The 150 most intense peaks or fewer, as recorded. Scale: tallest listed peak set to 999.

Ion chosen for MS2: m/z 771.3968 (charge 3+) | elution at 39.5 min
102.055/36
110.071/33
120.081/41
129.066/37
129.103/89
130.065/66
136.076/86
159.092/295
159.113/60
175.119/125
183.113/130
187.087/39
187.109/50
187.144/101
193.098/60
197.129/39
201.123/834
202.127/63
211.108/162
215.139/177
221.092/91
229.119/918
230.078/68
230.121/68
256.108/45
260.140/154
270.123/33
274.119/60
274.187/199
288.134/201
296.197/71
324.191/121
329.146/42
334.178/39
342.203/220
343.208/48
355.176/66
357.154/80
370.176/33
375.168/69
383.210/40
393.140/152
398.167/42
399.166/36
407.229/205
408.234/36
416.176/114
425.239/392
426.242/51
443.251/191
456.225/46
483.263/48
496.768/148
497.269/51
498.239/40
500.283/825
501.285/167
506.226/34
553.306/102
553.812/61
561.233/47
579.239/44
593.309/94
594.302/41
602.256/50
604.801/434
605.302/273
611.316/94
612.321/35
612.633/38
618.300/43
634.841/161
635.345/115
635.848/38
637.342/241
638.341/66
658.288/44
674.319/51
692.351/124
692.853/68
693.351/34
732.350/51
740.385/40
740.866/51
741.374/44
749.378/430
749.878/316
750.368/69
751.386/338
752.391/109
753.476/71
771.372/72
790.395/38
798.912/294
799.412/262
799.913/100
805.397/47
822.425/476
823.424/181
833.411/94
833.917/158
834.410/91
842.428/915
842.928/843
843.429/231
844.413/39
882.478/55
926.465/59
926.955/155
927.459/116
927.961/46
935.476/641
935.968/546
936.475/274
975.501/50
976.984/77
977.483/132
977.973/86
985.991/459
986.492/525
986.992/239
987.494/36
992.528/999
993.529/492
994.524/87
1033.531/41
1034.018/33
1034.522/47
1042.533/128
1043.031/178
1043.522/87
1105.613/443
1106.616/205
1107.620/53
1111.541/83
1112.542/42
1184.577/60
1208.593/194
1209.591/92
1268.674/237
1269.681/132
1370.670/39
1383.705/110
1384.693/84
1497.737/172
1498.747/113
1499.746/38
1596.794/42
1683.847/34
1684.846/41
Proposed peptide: EVITWSVNDYLGLANHPEVR
Chance of being right: 99%
Monoisotopic mass: 2311.1597 Da
Precursor mass error: +3.8 ppm
Bonds covered: 16 of 19
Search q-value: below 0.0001
Taxon: Cellulophaga lytica
Assigned peaks: 102.055 [a1], 110.071 [Imm-H], 136.076 [Imm-Y], 159.092 [Imm-W], 159.113 [int(SV-CO)], 175.119 [y1], 187.109 [int(SV)], 187.144 [int(IT-CO)], 197.129 [int(IT-H2O)], 201.123 [a2], 202.127 [a2 M+1], 211.108 [b2-H2O], 215.139 [int(IT)], 229.119 [b2], 230.078 [int(ND)], 230.121 [b2 M+1], 256.108 [int(WS-H2O)], 260.140 [int(TW-CO)], 270.123 [int(TW-H2O)], 274.119 [int(WS)], 274.187 [y2], 288.134 [int(TW)], 324.191 [b3-H2O], 329.146 [int(VND)], 334.178 [int(YLG)], 342.203 [b3], 343.208 [b3 M+1], 357.154 [int(TWS-H2O)], 375.168 [int(TWS)], 393.140 [int(NDY)], 416.176 [int(SVND)], 425.239 [b4-H2O], 426.242 [b4-H2O M+1], 443.251 [b4], 496.768 [y9++], 497.269 [y9++ M+1], 500.283 [y4], 501.285 [y4 M+1], 506.226 [int(NDYL)], 553.306 [y10++], 553.812 [y10++ M+1], 611.316 [b5-H2O], 612.321 [b5-H2O M+1], 634.841 [y11++], 635.345 [y11++ M+1], 635.848 [y11++ M+2], 637.342 [y5], 638.341 [y5 M+1], 692.351 [y12++], 692.853 [y12++ M+1], 693.351 [y12++ M+2], 740.866 [y13-NH3++], 741.374 [y13-NH3++ M+1], 749.378 [y13++], 749.878 [y13++ M+1], 751.386 [y6], 752.391 [y6 M+1], 790.395 [y14-NH3++], 798.912 [y14++], 799.412 [y14++ M+1], 799.913 [y14++ M+2], 805.397 [y7-NH3], 822.425 [y7], 823.424 [y7 M+1], 833.917 [y15-NH3++], 842.428 [y15++], 842.928 [y15++ M+1], 843.429 [y15++ M+2], 926.465 [y16-H2O++], 926.955 [y16-NH3++], 927.459 [y16-NH3++ M+1], 927.961 [y16-NH3++ M+2], 975.501 [y9-NH3], 976.984 [y17-H2O++], 977.483 [y17-NH3++], 985.991 [y17++], 986.492 [y17++ M+1], 986.992 [y17++ M+2], 987.494 [y17++ M+3], 992.528 [y9], 993.529 [y9 M+1], 994.524 [y9 M+2], 1033.531 [y18-H2O++], 1034.018 [y18-NH3++], 1034.522 [y18-NH3++ M+1], 1042.533 [y18++], 1043.031 [y18++ M+1], 1105.613 [y10], 1106.616 [y10 M+1], 1107.620 [y10 M+2], 1268.674 [y11], 1269.681 [y11 M+1], 1383.705 [y12], 1497.737 [y13], 1498.747 [y13 M+1], 1499.746 [y13 M+2], 1683.847 [y15], 1684.846 [y15 M+1]

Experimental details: Organisms in this study: Cellulophaga lytica and Pseudosulfitobacter pseudonitzschiae. Experimental condition: material: cells from agar colonies; medium: RMAR agar (1.2% agar). Enzyme: trypsin. Peptides were fragmented with HCD and the spectra were recorded on Orbitrap Exploris 480.